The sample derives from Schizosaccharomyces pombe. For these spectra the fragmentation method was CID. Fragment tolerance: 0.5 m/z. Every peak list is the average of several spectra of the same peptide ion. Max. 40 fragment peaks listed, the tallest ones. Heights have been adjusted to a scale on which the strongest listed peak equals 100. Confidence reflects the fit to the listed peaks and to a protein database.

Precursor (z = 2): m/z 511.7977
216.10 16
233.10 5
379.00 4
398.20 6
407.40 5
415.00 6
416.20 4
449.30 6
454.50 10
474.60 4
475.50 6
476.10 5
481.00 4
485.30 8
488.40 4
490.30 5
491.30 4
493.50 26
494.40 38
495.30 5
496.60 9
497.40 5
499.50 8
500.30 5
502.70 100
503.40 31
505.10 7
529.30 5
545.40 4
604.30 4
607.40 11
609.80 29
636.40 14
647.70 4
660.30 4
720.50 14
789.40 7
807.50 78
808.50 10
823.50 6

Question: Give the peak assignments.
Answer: 502.70 is prec-18^2, 807.50 is y7, 494.40 is y4, 216.10 is b2, 720.50 is y6, 607.40 is y5, 808.50 is y7 M+1, 789.40 is y7-18, 398.20 is b4-18, 529.30 is b5, 495.30 is y4 M+1, 407.40 is y3, 416.20 is b4

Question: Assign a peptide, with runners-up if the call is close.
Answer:
#1 SQSLLSFLK, secure

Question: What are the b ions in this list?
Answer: b2, b4 and b5.